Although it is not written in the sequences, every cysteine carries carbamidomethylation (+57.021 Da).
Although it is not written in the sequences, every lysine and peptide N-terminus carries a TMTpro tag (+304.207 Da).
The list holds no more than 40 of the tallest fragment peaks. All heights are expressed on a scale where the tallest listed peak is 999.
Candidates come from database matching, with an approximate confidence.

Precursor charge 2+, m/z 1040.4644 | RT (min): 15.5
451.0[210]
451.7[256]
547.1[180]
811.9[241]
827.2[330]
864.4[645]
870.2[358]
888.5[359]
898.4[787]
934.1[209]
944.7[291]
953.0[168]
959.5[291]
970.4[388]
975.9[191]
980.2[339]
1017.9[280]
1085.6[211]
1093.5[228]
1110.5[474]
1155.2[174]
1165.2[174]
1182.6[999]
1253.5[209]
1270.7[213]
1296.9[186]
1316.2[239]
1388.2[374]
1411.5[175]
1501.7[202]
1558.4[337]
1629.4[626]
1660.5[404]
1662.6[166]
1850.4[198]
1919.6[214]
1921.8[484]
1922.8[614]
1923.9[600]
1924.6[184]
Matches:
1. DCSCAPDCCQAK (high, 99%)
Modified residues: only the fixed ones; Chemical formula: C69[13C]14H136N20[15N]4O29S4; Mass error: +0.2 ppm; Intensity explained: 39%; Bond coverage: 8 of 11; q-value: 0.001; Species: Mus musculus; Observed mass: 2078.914 Da; Stretches of unproven order: C2-C4, C9-Q10
Peaks accounted for:
m/z 451.0: y1
m/z 827.2: b4
m/z 898.4: b5
m/z 970.4: y5
m/z 1085.6: y6
m/z 1110.5: b7
m/z 1182.6: y7
m/z 1253.5: y8
m/z 1270.7: b8
m/z 1558.4: b10
m/z 1629.4: b11
m/z 1660.5: y11

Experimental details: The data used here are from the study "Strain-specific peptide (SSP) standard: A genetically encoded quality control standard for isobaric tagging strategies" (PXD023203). Source organism: Mus musculus. Experimental condition: material: liver; mixed channels: liver from 8 mouse strains (129S1/SvImJ, A/J, C57BL/6J, CAST/EiJ, NOD/ShiLtJ, NZO/HlLtJ, PWK/PhJ, WSB/EiJ). Enzyme used for proteolysis: trypsin. Setup: Orbitrap Eclipse, CID. Fragment m/z values are accurate only to about 0.5.